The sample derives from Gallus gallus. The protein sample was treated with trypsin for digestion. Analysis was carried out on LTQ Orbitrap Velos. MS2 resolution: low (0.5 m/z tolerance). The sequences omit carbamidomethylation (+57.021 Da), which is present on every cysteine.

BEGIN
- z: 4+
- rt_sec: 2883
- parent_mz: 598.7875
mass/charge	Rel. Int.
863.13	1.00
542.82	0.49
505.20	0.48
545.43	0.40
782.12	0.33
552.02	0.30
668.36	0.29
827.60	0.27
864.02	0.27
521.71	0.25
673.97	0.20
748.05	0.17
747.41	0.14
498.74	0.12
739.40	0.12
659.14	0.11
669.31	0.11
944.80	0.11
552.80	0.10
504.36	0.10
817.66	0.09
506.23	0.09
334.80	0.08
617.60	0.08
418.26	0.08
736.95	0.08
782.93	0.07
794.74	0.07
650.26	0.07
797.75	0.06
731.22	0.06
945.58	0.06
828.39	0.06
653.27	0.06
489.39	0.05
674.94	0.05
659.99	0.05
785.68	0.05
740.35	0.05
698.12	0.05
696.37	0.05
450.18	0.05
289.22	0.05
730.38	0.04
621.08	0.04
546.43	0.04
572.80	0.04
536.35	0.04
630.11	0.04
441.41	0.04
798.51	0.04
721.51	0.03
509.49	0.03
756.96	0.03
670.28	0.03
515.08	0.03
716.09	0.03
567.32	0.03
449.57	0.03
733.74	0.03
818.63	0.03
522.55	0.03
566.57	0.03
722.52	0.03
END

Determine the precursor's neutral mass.
(m/z − 1.00728) × 4 = 2391.121 Da.

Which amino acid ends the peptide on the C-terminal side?
Arginine, written R.

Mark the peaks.
418.26 -> y3, 505.20 -> y4, 668.36 -> y5, 334.80 -> y5²⁺, 739.40 -> y6, 673.97 -> b11²⁺, 747.41 -> b12²⁺, 498.74 -> b12³⁺, 827.60 -> b13²⁺, 552.02 -> b13³⁺, 863.13 -> b14²⁺, 944.80 -> b15²⁺, 659.14 -> b16³⁺, 506.23 -> y4 M+1, 669.31 -> y5 M+1, 740.35 -> y6 M+1

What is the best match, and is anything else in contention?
{"AIVHRNEFHEIFCAYSENR": "confident, 99%"}

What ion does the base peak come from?
The peak at m/z 863.13 is assigned to b14²⁺, which represents the first 14 residues (AIVHRNEFHEIFCA), charge 2+.

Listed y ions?
y3, y4, y5 and y6.

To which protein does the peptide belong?
1-phosphatidylinositol 4,5-bisphosphate phosphodiesterase zeta-1 (PLCZ1, Q2VRL0), residues 68 to 86.

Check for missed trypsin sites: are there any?
Missed cleavages: 1; C-terminal to R5.